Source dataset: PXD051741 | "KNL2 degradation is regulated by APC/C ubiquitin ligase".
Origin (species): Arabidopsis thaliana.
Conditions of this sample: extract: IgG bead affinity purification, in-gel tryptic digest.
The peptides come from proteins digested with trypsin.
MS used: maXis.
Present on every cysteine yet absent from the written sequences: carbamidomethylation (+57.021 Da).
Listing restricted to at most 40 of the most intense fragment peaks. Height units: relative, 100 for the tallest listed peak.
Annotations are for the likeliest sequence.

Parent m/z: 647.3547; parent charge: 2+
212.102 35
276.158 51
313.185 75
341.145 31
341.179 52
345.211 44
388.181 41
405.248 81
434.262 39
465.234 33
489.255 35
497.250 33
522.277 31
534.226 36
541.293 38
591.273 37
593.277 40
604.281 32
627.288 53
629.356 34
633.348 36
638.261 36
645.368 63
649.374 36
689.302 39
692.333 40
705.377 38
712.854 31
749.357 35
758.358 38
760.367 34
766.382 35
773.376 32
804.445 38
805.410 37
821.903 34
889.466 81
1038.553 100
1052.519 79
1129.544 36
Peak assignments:
345.21  y3
405.25  b3
705.38  y7
889.47  y9
1052.52  y10
Candidate sequences:
1. LKYPSSSSVTPK, 90%
Mods: none | Formula: C58H96N14O19 | Share of listed intensity explained: 18% | Bonds covered: 4 of 11 | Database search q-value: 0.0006 | Residues the ladder does not order: L1-K2, P4-S5, S6-V9, T10-K12